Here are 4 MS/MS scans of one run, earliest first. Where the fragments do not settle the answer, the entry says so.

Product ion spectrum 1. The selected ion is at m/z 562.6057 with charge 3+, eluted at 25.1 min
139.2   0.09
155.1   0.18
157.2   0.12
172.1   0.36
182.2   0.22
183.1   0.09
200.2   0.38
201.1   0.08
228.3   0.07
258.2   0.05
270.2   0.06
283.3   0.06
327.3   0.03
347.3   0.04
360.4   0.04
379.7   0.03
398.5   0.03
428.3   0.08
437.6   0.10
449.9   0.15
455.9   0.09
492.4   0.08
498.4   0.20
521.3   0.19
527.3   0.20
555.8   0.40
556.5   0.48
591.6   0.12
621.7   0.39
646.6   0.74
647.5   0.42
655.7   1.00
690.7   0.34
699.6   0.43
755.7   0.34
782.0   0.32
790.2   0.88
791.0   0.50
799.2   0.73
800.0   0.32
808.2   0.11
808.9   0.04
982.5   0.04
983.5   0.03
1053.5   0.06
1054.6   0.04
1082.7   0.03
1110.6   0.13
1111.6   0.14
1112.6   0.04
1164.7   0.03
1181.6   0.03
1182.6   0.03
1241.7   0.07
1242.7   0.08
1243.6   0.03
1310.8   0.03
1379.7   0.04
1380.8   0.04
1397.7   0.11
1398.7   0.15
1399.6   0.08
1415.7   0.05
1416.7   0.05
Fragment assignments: -
Hits: unassigned

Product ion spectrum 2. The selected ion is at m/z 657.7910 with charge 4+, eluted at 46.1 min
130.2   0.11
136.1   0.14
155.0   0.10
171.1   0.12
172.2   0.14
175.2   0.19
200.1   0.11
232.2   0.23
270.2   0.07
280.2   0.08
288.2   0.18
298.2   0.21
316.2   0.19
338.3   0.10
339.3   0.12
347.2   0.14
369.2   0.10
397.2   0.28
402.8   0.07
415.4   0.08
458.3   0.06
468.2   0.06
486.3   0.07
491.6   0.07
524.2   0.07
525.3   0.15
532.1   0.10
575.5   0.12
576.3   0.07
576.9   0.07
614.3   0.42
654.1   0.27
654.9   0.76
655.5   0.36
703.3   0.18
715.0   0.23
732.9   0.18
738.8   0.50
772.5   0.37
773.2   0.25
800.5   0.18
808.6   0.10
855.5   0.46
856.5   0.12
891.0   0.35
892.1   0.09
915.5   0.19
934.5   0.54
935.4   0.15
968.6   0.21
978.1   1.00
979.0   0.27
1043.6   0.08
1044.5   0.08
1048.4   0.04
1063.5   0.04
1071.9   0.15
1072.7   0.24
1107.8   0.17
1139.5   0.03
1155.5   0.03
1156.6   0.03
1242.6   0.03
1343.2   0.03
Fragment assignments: -
Hits: not identified

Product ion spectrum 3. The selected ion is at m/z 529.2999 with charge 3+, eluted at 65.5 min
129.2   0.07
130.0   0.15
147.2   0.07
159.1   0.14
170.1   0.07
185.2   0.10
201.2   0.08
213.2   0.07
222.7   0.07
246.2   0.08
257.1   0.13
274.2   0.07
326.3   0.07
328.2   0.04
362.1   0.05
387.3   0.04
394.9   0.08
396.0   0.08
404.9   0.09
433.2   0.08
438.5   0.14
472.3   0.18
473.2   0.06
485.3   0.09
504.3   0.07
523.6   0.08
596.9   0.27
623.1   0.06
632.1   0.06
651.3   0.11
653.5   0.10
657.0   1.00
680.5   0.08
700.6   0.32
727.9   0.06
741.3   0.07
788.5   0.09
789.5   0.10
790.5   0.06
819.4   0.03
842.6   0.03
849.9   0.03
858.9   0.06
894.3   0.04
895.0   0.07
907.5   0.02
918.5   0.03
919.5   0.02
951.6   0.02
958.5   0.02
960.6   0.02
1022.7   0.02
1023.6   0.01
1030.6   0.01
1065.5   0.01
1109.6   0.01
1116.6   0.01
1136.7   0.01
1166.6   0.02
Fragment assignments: y1-H2O (129.2), y1-NH3 (130.0), y1 (147.2), W immonium (159.1), a2 (246.2), b2-NH3 (257.1), y7++ (326.3), y5 (433.2), y13+++ (438.5), y6 (504.3), parent-H2O+++ (523.6), y7 (651.3), y13++ (657.0), y14++ (700.6), b7-NH3 (819.4), b8-NH3 (918.5), b8-NH3 isotope (919.5), y10 (960.6), y11 (1116.6)
Hits:
* WSPVRPLVFAAASGK, probability 99%
Elemental formula: C75H116N20O18; Calculated mass: 1584.8776 Da; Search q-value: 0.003; Residues whose order the peaks leave open: P3-V4, P6-V8, A11-G14

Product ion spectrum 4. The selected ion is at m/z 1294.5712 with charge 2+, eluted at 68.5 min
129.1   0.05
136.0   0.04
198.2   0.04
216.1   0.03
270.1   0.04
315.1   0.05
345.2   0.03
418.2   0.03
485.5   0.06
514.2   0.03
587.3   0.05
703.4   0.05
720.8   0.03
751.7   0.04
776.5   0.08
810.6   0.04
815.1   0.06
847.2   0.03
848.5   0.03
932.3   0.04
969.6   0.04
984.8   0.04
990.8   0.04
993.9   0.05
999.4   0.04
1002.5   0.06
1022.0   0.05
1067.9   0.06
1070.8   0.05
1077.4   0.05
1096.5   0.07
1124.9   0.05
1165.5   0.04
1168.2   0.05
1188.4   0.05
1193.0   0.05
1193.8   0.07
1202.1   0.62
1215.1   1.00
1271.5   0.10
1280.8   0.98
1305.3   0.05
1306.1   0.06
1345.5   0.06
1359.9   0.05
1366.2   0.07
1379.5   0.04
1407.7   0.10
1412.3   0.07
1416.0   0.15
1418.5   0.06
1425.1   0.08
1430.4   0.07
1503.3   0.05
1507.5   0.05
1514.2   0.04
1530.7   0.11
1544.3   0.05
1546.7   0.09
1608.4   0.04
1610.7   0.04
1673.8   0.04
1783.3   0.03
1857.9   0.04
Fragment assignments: -
Hits: none found

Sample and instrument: The sample originates from Homo sapiens. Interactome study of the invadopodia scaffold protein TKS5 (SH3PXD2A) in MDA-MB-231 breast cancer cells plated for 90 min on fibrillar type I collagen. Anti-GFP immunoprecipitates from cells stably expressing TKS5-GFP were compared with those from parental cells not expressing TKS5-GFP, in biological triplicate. NP-40 lysis, pre-clearing, GFP-Trap nanobody pull-down, on-bead trypsin/LysC digestion, C18 StageTip desalting; nanoLC (50 cm C18, 100 min gradient) on Orbitrap Fusion, Orbitrap MS1 at 120,000, HCD MS2 in ion trap. Peptides were produced with trypsin as the protease. Spectra from Orbitrap Fusion, fragmentation method HCD. The fragment scans are low resolution (about ±0.5 m/z).